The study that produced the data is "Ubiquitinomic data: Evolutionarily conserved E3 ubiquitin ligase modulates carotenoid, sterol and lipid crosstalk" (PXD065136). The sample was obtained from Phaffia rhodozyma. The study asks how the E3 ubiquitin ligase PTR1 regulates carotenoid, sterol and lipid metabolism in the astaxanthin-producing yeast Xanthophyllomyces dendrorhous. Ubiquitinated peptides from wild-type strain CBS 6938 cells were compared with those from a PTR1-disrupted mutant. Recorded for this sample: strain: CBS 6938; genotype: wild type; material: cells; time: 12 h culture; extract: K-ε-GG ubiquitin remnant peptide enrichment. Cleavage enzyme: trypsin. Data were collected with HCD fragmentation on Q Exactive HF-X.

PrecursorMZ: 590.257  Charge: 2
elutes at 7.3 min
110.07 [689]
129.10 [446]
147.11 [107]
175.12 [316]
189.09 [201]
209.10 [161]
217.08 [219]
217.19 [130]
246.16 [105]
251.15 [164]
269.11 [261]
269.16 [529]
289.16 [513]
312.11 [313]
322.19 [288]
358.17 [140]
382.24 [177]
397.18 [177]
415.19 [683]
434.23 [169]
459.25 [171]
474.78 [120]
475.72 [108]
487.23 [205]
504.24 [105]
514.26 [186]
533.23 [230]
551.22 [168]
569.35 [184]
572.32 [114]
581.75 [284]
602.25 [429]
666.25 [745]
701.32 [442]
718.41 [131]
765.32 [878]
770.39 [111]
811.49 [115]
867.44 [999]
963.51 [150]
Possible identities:
* DGK[GG]VDM[Oxidation]DNR 99%
Mods: a diglycine remnant of ubiquitin on K3 and oxidation on M6; Chemical formula: C44H74N16O20S; Calculated monoisotopic mass: 1178.4986 Da; Matched intensity: 42%; Backbone bonds with an ion: 6 of 8; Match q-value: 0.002; Taxon: Phaffia rhodozyma; Precursor neutral mass: 1178.499 Da; Order not fixed by the main ion series: D1-G2, M6-D7
Explained peaks: 765.32 y6; 666.25 y5; 415.19 b3; 289.16 y2; 701.32 y6-CH4SO; 602.25 y5-CH4SO; 175.12 y1; 487.23 y4-CH4SO; 514.26 b4; 397.18 b3-H2O; 551.22 y4; 504.24 y7 2+